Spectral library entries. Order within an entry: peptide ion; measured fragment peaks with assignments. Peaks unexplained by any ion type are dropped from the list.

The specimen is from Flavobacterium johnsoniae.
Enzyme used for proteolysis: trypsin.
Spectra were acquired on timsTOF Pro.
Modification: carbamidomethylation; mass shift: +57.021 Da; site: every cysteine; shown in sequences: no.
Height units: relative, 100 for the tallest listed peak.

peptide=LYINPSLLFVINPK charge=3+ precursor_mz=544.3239
244.164 14 y2
249.156 14 a2
277.156 4 b2
327.205 5 int VIN
341.181 7 y3-NH3
358.211 13 y3
360.229 5 int LFV
390.237 14 b3
454.270 5 y4-NH3
471.295 6 y4
504.287 11 b4
570.364 40 y5
670.356 16 b6-H2O
671.335 7 b6-NH3
700.392 6 y6-NH3
717.430 100 y6
783.435 5 b7-H2O
784.437 11 b7-NH3
801.444 16 b7
830.514 17 y7
943.613 4 y8
ID confidence: firm, 99%

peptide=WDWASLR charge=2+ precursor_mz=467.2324
271.180 3 y2-NH3
274.119 8 a2
373.149 4 int DWA
375.237 17 y3
429.242 5 y4-NH3
446.273 91 y4
632.350 100 y5
729.377 7 y6-H2O
730.360 6 y6-NH3
747.379 57 y6
ID confidence: firm, 99%